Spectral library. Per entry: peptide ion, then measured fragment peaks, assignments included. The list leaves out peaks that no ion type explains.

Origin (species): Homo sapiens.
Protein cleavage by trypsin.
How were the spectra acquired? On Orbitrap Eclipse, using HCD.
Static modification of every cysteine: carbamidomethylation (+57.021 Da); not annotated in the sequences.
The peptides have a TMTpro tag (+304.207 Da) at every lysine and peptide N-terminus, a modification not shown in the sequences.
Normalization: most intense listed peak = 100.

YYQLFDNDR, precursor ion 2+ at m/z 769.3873
120.080 13 imm(F)
136.075 22 imm(Y)
158.092 9 y1-NH3
175.118 80 y1
292.129 19 internal YQ
305.214 23 cleaved tag
387.162 17 y3-NH3
404.188 100 y3
405.212 9 internal YQL
440.283 12 a1
468.277 34 b1
502.188 9 y4-NH3
519.215 9 y4
631.340 19 b2
759.397 26 b3
872.483 11 b4
1070.486 10 y8
ID confidence: very strong

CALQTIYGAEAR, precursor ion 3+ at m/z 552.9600
136.075 18 imm(Y)
175.118 20 y1
246.155 28 y2
305.213 16 cleaved tag
465.243 37 b1
503.255 53 y5
508.285 9 a2
536.280 100 b2
621.369 12 a3
649.364 64 b3
666.318 97 y6
777.421 17 b4
779.401 19 y7
860.458 23 b5-H2O
878.467 10 b5
880.448 30 y8
1008.505 9 y9
ID confidence: very strong